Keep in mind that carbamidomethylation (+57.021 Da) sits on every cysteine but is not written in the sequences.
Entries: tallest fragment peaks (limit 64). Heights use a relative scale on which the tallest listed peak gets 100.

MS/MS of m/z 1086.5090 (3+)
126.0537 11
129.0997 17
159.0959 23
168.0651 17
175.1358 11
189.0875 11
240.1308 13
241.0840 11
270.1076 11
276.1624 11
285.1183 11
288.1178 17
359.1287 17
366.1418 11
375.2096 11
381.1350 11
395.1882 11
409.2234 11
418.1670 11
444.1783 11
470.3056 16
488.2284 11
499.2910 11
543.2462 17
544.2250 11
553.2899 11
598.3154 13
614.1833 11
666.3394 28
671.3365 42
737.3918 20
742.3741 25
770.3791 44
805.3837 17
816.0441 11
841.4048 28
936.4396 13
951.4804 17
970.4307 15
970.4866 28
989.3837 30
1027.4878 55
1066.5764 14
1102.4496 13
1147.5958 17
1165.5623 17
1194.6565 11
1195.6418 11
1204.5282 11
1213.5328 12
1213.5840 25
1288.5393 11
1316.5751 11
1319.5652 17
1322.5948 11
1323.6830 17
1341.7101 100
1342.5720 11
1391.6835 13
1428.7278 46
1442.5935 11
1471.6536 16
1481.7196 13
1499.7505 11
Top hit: HYELAGVAEGWEEGTEASPPTLQEAVTEKE (0.90)
Molecular formula: C142H213N35O53
Mass error: +0.1 ppm
Explained intensity: 45%
Bond coverage: 12 of 29
Order not fixed by the main ion series: H1-L4, G6-V7, E9-G10, G14-E16, T21-Q23, E24-E30
Labelled peaks:
126.0537 11 ?
129.0997 17 ?
159.0959 23 ?
168.0651 17 ?
175.1358 11 ?
189.0875 11 ?
240.1308 13 ?
241.0840 11 ?
270.1076 11 int EGT-H2O
276.1624 11 ?
285.1183 11 ?
288.1178 17 int EGT
359.1287 17 ?
366.1418 11 ?
375.2096 11 ?
381.1350 11 ?
395.1882 11 ?
409.2234 11 ?
418.1670 11 ?
444.1783 11 ?
470.3056 16 ?
488.2284 11 y4-H2O
499.2910 11 ?
543.2462 17 b4
544.2250 11 ?
553.2899 11 ?
598.3154 13 ?
614.1833 11 ?
666.3394 28 int PPTLQE
671.3365 42 y12++
737.3918 20 ?
742.3741 25 ?
770.3791 44 b7
805.3837 17 y7
816.0441 11 ?
841.4048 28 b8
936.4396 13 ?
951.4804 17 ?
970.4307 15 ?
970.4866 28 ?
989.3837 30 ?
1027.4878 55 b10
1066.5764 14 ?
1102.4496 13 ?
1147.5958 17 y10
1165.5623 17 ?
1194.6565 11 ?
1195.6418 11 ?
1204.5282 11 ?
1213.5328 12 ?
1213.5840 25 b11
1288.5393 11 ?
1316.5751 11 ?
1319.5652 17 ?
1322.5948 11 y25++
1323.6830 17 y12-H2O
1341.7101 100 y12
1342.5720 11 ?
1391.6835 13 ?
1428.7278 46 y13
1442.5935 11 ?
1471.6536 16 b13
1481.7196 13 y14-H2O
1499.7505 11 y14

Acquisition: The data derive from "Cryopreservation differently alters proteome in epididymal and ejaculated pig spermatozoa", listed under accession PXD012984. The sample was obtained from Sus scrofa domesticus. Protease for the digest: trypsin. The spectra were recorded on TripleTOF 5600.